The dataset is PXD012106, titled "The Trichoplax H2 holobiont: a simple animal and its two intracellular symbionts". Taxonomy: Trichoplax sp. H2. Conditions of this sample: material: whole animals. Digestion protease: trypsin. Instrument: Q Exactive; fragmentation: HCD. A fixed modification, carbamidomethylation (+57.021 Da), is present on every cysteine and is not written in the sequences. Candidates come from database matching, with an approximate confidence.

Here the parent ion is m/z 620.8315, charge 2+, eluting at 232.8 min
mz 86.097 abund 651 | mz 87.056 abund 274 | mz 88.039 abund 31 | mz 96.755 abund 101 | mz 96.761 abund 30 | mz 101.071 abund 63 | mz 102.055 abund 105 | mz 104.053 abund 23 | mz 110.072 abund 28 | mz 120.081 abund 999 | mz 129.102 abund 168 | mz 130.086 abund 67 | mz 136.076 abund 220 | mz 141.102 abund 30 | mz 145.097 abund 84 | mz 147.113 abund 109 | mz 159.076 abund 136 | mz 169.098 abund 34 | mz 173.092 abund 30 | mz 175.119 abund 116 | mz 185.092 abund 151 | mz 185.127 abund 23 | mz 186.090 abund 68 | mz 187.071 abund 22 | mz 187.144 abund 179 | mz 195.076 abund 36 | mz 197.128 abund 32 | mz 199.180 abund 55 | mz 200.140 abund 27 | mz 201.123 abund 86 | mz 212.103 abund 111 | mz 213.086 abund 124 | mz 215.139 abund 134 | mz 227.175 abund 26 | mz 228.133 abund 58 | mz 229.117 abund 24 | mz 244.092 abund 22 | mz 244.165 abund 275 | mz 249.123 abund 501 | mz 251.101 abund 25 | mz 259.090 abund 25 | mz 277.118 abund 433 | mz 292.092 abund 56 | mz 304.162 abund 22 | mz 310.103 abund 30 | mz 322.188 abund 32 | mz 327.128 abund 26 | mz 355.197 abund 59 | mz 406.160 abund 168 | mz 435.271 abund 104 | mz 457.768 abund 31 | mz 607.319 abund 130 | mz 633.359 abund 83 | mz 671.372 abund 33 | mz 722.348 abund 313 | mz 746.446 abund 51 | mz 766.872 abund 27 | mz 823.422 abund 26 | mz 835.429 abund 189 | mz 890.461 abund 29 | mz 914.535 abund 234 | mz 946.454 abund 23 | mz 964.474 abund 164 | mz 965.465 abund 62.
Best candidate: DPNPAIFLEPK, 99%
PTMs: none
Formula: C58H89N13O17
Precursor error: -1.2 ppm
Share of listed intensity explained: 46%
Cleavages seen: 6 of 10
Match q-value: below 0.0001
Protein match: 2-oxoisovalerate dehydrogenase subunit beta, mitochondrial (TRIADDRAFT_25751, B3RY61)
Stretches of unproven order: D1-P2, P4-A5, F7-E9
Identified fragments: 86.097: imm L/I; 87.056: imm N; 88.039: a(1); 102.055: imm E; 120.081: imm F; 129.102: y(1)-H2O; 130.086: y(1)-NH3; 147.113: y(1); 185.092: a(2); 195.076: b(2)-H2O; 213.086: b(2); 244.165: y(2); 310.103: b(3)-NH3; 327.128: b(3); 355.197: y(3)-H2O; 457.768: y(8) 2+; 633.359: y(5); 671.372: internal PAIFLE; 746.446: y(6); 914.535: y(8)